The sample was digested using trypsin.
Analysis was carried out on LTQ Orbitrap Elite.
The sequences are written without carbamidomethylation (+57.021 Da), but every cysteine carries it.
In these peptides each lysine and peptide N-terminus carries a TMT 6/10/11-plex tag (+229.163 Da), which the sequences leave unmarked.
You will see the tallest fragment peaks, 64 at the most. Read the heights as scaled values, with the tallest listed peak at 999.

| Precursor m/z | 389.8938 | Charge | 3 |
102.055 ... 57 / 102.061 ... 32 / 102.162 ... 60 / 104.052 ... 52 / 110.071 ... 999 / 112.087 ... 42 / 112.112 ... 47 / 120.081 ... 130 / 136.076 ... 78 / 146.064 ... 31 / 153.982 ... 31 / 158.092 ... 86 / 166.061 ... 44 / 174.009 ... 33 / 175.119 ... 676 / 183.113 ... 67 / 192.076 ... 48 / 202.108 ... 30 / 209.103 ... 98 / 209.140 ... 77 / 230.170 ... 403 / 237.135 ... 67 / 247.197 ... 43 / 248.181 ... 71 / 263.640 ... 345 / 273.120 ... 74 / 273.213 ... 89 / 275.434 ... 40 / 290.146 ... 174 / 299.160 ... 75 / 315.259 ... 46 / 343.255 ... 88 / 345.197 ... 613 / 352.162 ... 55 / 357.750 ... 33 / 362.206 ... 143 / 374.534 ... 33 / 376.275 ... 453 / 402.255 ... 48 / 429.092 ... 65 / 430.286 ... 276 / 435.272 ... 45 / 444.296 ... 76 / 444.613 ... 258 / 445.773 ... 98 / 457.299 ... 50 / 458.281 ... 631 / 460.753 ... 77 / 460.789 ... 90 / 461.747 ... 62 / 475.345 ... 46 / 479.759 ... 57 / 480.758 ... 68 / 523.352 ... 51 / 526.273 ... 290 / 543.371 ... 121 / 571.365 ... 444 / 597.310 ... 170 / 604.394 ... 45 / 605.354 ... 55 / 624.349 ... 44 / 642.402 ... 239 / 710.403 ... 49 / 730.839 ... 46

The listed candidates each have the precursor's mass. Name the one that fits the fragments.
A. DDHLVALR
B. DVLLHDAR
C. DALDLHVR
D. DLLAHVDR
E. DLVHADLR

D, which is DLLAHVDR. b and y ions matched to peaks: 2 for A, 2 for B, 2 for C, 10 for D and 4 for E.

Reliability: almost certain
Fragment ions:
  110.071 H immonium
  112.087 R-NH3 immonium
  158.092 y1-NH3
  175.119 y1
  209.103 int(AH)
  209.140 int(HV-CO)
  230.170 intact tag
  237.135 int(HV)
  263.640 y4^2
  273.120 y2-NH3
  290.146 y2
  299.160 y5^2
  345.197 b1
  352.162 int(HVD)
  430.286 a2
  435.272 int(LLAH)
  458.281 b2
  526.273 y4
  543.371 a3
  571.365 b3
  597.310 y5
  642.402 b4